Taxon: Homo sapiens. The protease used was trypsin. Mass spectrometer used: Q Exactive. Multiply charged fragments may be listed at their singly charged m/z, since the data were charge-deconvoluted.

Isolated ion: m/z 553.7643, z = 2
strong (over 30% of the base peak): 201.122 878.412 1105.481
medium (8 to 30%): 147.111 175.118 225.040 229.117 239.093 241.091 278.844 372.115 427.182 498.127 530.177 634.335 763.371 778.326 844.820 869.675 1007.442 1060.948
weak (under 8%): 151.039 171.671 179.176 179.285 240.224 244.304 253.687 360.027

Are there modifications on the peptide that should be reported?
No.

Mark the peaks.
147.111,y1
634.335,y6
763.371,y7
878.412,y8
1007.442,y9
229.117,b2
201.122,a2

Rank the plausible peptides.
VEDESTGLEK
How sure: 0.99

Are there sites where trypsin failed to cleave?
Zero missed sites.

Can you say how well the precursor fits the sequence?
Theory gives m/z 553.7642; the error is then +0.1 ppm.

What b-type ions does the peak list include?
b2.

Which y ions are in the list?
y1, y6, y7, y8 and y9.